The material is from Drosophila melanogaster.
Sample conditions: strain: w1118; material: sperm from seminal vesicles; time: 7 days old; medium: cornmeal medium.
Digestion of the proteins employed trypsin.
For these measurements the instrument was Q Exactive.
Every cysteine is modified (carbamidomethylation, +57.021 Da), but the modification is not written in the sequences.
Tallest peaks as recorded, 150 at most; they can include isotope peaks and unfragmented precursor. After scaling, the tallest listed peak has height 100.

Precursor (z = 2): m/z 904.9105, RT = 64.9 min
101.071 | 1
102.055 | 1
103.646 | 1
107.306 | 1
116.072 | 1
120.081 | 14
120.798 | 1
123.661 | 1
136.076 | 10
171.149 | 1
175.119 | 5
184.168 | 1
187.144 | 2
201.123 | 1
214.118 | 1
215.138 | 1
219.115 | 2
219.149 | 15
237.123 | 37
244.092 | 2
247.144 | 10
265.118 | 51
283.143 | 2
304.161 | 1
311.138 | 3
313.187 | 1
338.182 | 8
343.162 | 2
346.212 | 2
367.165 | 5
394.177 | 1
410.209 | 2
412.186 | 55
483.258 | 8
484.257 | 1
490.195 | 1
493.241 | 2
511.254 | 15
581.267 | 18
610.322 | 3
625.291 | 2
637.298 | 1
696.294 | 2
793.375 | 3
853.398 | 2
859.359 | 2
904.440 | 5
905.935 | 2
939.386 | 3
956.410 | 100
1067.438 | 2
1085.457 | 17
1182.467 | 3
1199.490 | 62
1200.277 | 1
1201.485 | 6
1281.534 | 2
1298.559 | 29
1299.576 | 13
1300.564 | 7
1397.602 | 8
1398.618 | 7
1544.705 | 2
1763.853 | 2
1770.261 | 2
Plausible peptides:
1) TYFVVNEPYDNEYR [99%]
Mods: none
Elemental formula: C83H113N19O27
Monoisotopic mass: 1807.8053 Da
Share of listed intensity explained: 86%
Neutral mass: 1807.806 Da
Residues whose order the peaks leave open: T1-Y2, N11-E12
Ion assignments: E immonium = 102.055; F immonium = 120.081; Y immonium = 136.076; y1 = 175.119; int(VN) = 214.118; int(FV-CO) = 219.149; a2 = 237.123; int(NE) = 244.092; int(FV) = 247.144; b2 = 265.118; int(YF-CO) = 283.143; int(YF) = 311.138; int(VVN) = 313.187; y2 = 338.182; int(VNE) = 343.162; int(FVV) = 346.212; b3-H2O = 394.177; int(YFV) = 410.209; b3 = 412.186; a4 = 483.258; a4 isotope = 484.257; int(PYDN) = 490.195; b4-H2O = 493.241; b4 = 511.254; y4 = 581.267; b5 = 610.322; y5 = 696.294; b7 = 853.398; y6 = 859.359; y7-NH3 = 939.386; y7 = 956.410; y8-H2O = 1067.438; y8 = 1085.457; y9-NH3 = 1182.467; y9 = 1199.490; y10-NH3 = 1281.534; y10 = 1298.559; y12 = 1544.705